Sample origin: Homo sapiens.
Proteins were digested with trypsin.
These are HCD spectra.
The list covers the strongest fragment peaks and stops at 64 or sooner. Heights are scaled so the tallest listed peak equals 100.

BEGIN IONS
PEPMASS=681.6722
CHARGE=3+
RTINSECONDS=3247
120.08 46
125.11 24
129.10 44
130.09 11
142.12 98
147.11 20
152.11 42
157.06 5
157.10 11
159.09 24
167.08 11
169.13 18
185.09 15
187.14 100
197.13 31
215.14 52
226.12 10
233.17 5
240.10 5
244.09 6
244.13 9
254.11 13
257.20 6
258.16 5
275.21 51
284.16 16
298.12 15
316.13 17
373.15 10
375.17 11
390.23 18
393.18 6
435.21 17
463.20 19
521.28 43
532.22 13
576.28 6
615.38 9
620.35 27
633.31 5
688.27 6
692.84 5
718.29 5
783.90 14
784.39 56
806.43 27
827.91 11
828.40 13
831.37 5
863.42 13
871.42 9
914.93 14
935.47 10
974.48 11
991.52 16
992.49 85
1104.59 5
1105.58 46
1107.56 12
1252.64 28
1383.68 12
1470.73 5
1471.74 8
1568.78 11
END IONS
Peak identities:
m/z 147.11: y1 +K
m/z 275.21: y2 +K
m/z 390.23: y3 +D
m/z 521.28: y4 +M
m/z 620.35: y5 +V
m/z 806.43: y6 +W
m/z 935.47: y7 +Q(+0.98)
m/z 992.49: y8 +G
m/z 1105.58: y9 +I
m/z 1252.64: y10 +F
m/z 1383.68: y11 +M
m/z 1470.73: y12 +S
m/z 784.39: y13++ +P
m/z 827.91: y14++ +S
m/z 871.42: y15++ +S
m/z 914.93: y16++ +S
m/z 215.14: b2 +LT
m/z 129.10: y1-H2O
m/z 130.09: y1-NH3
m/z 257.20: y2-H2O
m/z 974.48: y8-H2O
m/z 197.13: b2-H2O
m/z 284.16: b3-H2O
m/z 187.14: a2
m/z 157.10: int SP-CO
m/z 167.08: int SP-H2O
m/z 185.09: int SP
m/z 244.13: int DK
m/z 298.12: int PSM-H2O
m/z 316.13: int PSM
m/z 373.15: int GQ(+0.98)W
m/z 375.17: int MDK
m/z 463.20: int PSMF
m/z 532.22: int WVMD
m/z 576.28: int PSMFI
m/z 633.31: int PSMFIG
m/z 120.08: imm F
m/z 159.09: imm W
m/z 1471.74: y12 13C
Candidate: LTSSSPSMFIGQ(+0.98)WVMDKK
Confidence: high
Mods: deamidation on Q12
Theoretical neutral mass: 2041.9853 Da
Mass error: +4.6 ppm
Intensity explained: 72%
Species: Homo sapiens